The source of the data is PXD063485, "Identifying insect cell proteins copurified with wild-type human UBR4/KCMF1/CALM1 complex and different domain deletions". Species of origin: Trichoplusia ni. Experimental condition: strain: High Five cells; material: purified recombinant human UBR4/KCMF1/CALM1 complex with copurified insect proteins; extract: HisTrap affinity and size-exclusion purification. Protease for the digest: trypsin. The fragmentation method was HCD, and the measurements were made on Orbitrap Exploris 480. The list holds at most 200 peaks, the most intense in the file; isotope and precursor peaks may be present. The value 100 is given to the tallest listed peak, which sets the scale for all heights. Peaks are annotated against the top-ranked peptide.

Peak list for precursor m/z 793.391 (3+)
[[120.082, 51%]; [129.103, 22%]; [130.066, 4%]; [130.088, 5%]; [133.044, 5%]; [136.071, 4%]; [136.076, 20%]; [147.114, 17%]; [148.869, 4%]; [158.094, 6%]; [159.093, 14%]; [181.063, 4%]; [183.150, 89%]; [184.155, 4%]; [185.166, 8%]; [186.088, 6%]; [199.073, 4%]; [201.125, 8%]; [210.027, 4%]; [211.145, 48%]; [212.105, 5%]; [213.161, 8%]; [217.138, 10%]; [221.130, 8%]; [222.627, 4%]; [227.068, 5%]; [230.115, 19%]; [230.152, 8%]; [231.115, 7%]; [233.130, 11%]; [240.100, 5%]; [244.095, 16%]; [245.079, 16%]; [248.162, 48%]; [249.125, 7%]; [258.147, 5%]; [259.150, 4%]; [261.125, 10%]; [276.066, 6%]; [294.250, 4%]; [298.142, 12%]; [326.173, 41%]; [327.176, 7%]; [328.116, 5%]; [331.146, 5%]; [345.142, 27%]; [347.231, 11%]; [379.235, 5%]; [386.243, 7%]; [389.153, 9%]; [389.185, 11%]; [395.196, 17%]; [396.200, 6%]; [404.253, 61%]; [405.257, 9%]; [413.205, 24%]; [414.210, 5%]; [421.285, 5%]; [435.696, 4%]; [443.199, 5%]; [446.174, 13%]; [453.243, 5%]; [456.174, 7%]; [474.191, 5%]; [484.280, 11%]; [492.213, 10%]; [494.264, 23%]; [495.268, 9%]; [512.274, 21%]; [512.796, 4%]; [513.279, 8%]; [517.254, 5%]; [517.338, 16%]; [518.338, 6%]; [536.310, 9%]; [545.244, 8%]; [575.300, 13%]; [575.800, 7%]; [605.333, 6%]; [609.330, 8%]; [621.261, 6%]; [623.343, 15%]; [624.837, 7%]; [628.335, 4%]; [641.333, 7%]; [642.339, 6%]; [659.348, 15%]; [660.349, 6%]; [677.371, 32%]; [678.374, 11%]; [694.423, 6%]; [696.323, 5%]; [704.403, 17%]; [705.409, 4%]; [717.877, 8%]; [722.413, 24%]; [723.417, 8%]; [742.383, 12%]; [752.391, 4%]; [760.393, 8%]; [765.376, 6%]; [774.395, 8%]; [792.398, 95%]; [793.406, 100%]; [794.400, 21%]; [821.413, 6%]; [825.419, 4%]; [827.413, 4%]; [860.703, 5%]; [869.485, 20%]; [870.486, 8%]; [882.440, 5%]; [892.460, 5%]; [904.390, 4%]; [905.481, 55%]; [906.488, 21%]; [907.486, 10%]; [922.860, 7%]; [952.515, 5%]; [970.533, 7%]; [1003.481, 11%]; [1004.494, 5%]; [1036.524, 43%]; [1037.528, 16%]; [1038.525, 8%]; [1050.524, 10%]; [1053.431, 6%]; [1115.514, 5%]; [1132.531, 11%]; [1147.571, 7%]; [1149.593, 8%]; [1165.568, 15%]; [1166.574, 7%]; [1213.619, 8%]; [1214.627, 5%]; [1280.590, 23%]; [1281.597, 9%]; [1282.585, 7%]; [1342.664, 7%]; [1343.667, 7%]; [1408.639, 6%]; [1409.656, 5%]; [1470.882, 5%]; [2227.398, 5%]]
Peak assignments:
147.11	y1 +K
248.16	y2 +T
347.23	y3 +V
404.25	y4 +G
517.34	y5 +I
677.37	y6 +C[Carbamidomethyl]
905.48	y8 +ID
453.24	y8++
1036.52	y9 +M
1165.57	y10 +E
1280.59	y11 +D
1408.64	y12 +Q
211.15	b2 +PI
421.29	b4 +PI
536.31	b5 +D
623.34	b6 +S
722.41	b7 +V
869.49	b8 +F
970.53	b9 +T
1213.62	b11 +QD
1342.66	b12 +E
129.10	y1-H2O
130.09	y1-NH3
230.15	y2-H2O
386.24	y4-H2O
774.40	y7-H2O
696.32	y12-NH3++
605.33	b6-H2O
704.40	b7-H2O
952.52	b9-H2O
183.15	a2
694.42	a7
201.13	internal-VT
212.11	internal-TQ-H2O
221.13	internal-FT-CO
227.07	internal-DE-H2O
230.12	internal-TQ
231.12	internal-FT-H2O
244.10	internal-QD
245.08	internal-DE
249.13	internal-FT
258.15	internal-GVT
276.07	internal-DC[Carbamidomethyl]
326.17	internal-PID
331.15	internal-C[Carbamidomethyl]IG
345.14	internal-TQD
389.15	internal-IDC[Carbamidomethyl]
413.21	internal-PIDS
446.17	internal-DC[Carbamidomethyl]IG
492.21	internal-FTQD
512.27	internal-PIDSV
659.35	internal-PIDSVF
120.08	imm F
133.04	imm C(cam)
184.16	a2 iso1
327.18	internal-PID iso1
405.26	y4 iso1
414.21	internal-PIDS iso1
513.28	internal-PIDSV iso1
518.34	y5 iso1
660.35	internal-PIDSVF iso1
678.37	y6 iso1
705.41	b7-H2O iso1
723.42	b7 iso1
870.49	b8 iso1
906.49	y8 iso1
907.49	y8 iso2
1037.53	y9 iso1
1038.53	y9 iso2
1166.57	y10 iso1
1214.63	b11 iso1
1281.60	y11 iso1
1343.67	b12 iso1
Putative peptide: PIPIDSVFTQDEMIDC[Carbamidomethyl]IGVTK
Probability correct: 99%
Share of listed intensity explained: 62%
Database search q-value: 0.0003
Source protein: 60S ribosomal protein L3 (LOC113506956, A0A7E5WYP5)
Location: 204-224